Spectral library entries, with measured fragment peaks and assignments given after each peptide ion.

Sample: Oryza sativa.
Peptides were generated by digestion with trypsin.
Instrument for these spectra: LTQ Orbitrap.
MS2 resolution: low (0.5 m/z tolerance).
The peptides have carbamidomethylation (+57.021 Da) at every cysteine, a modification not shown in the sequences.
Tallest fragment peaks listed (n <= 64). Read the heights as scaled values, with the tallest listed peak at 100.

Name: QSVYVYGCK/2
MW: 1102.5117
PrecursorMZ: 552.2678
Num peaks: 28
364.2 7 y3
432.3 2
433.1 2
444.8 1
461.0 7
489.2 3
495.6 8
526.2 1
527.3 22 y4
532.1 2
534.0 3
534.9 1
540.2 2
542.4 5
543.4 100 parent-H2O++
559.9 4
576.3 1
583.8 2
612.2 1
626.2 7 y5
722.7 2
723.3 2
742.8 4
789.3 6 y6
859.4 1
888.3 3 y7
946.2 1
946.8 1
Match confidence: almost certain, 99%

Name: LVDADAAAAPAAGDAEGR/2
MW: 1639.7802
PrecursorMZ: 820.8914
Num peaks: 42
432.3 2 y4
497.4 1
514.2 1
557.2 3 a6
561.3 2
567.2 2
584.5 2
585.3 2 b6
586.3 2
604.4 6 y6
612.3 2
628.3 4 a7
637.8 2
638.4 1
655.7 1
656.3 7 b7
675.3 4 y7
681.2 1
682.3 1
683.4 3
698.7 2
699.3 5 a8
709.2 6 b8-H2O
715.0 2
727.2 22 b8
746.3 1 y8
780.4 6 b9-H2O
793.5 1
797.6 7
798.2 55 b9
802.2 2
803.2 2
843.4 100 y9
914.4 41 y10
966.3 2 b11
985.5 23 y11
1037.2 4
1056.4 9 y12
1127.6 3 y13
1209.5 2
1242.5 2 y14
1409.4 2
Match confidence: almost certain, 99%

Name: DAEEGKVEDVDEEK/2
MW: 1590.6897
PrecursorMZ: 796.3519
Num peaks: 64
258.3 8
276.2 8 y2
374.3 3
387.3 20
405.2 15 y3
426.5 3
445.0 6 b4
484.3 3 b5-H2O
501.7 3
502.4 4
520.1 19 y4
574.2 7 y10++
619.3 50 y5
620.3 9 y5 iso1
629.7 20 y11-H2O++
630.5 12
638.9 30 y11++
694.6 22
703.2 12 y12++
703.8 4
711.3 11 b7-H2O
712.2 3
716.4 3
729.1 14 b7
729.7 11 y13-H2O++
730.4 4
734.3 22 y6
735.4 3 y6 iso1
739.0 100 y13++
778.9 8
787.6 20
839.9 3
845.2 9 y7-H2O
854.4 3
858.3 16 b8
863.3 41 y7
864.4 8 y7 iso1
872.4 3
955.1 7
962.3 57 y8
963.5 17 y8 iso1
973.3 34 b9
974.3 8 b9 iso1
1001.4 8
1054.2 4
1072.3 14 b10
1073.0 3
1090.3 10 y9
1091.4 6 y9 iso1
1130.4 4 y10-NH3
1147.5 44 y10
1148.5 12 y10 iso1
1169.3 5 b11-H2O
1187.4 29 b11
1188.5 8 b11 iso1
1276.5 9 y11
1277.5 3 y11 iso1
1298.3 4 b12-H2O
1316.3 15 b12
1317.4 4 b12 iso1
1427.3 4
1445.3 13 b13
1446.2 5 b13 iso1
1463.4 4
Match confidence: almost certain, 99%

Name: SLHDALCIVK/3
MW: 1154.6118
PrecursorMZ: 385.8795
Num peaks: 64
130.0 4
147.2 5 y1
175.2 18
219.3 4
220.2 4
221.3 7
227.1 7
246.2 13 y2
247.3 3
260.2 33 y4++
263.3 4
274.3 6
287.0 4
296.3 26
298.1 4
305.3 100
307.3 3
310.1 18 a3 or b6-H2O++
310.7 4
316.8 4 y5++
319.1 31 b6++
327.7 7
329.0 4
334.6 4
335.7 4
341.2 4
342.8 6
344.7 13
345.4 4
349.2 4
352.2 4 y6++
357.2 5
359.2 30 y3
366.9 5
367.5 20
368.3 11
373.3 5
374.2 4
376.4 15
399.3 10 b7++
410.0 6
441.8 9
445.4 12
446.3 6
453.3 3 b4
455.7 8 b8++
469.7 5
477.8 18
478.4 28 y8++
479.5 6
500.7 7
504.9 3
506.4 4
519.3 73 y4
520.4 7 y4 iso1
521.2 3
524.1 8
527.2 15
528.0 10
543.6 3
619.4 3
637.2 13 b6
684.3 6
797.4 10 b7
Match confidence: almost certain, 99%

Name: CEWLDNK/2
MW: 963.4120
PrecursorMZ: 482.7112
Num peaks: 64
147.0 1
153.2 2
159.1 3 immonium W
171.2 3
181.0 5
191.2 4
199.1 10
209.1 3
219.1 6
226.0 9
226.8 3
243.1 6 y2-H2O
244.1 8 y2-NH3
261.2 53 y2
262.2 16
272.0 4 b2-H2O
273.0 5
287.2 1
290.0 33 b2
291.1 1
323.2 5
332.0 3
338.3 2
341.0 2
359.2 2
373.4 2
376.3 27 y3
377.4 2 y3 iso1
411.2 4
419.6 2
431.1 5
436.3 2
447.8 5
454.1 2
456.3 6
458.1 3 b3-H2O
459.1 6
460.2 2
464.1 2
465.1 15
465.9 2
473.8 100 parent-H2O++
476.2 24 b3
489.4 2
533.2 7
534.4 2
561.2 2
572.1 4
588.5 3
589.1 13 b4
590.3 2 b4 iso1
632.4 10
633.4 3
675.3 79 y5
676.3 13 y5 iso1
686.1 9 b5-H2O
687.2 3 b5-H2O iso1
704.1 54 b5
705.2 4 b5 iso1
745.3 15
746.5 7
804.1 3
818.5 4
819.3 5
Match confidence: almost certain, 98%

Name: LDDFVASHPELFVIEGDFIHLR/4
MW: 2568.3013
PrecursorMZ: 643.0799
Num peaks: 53
225.2 1
229.0 2 b2
234.9 1
263.1 1
344.0 2 b3
425.3 3 y3
429.6 2 y7++
445.3 2
463.0 2
473.0 1
477.1 1
484.9 2
491.1 3 b4
494.0 1
538.4 2
544.1 1
550.4 2 y9++
562.5 4 y14+++
572.0 1
589.7 1
590.6 2
599.7 2
608.1 2
624.5 2
660.8 23 y17+++
661.7 2
685.7 1
693.8 43 y18+++
731.1 2
735.9 1
742.8 14 y19+++
743.9 2
775.2 3
781.3 100 y20+++
782.7 3
783.3 2
807.6 1
813.3 2
815.1 1
819.5 28 y21+++
822.6 5
824.5 1
826.3 1
843.1 8 y14++
857.5 4 y7
881.3 2
902.7 1
955.0 1
986.4 2 y8
990.7 2 y17++
1084.7 1
1099.6 1
1242.5 2
Match confidence: almost certain, 99%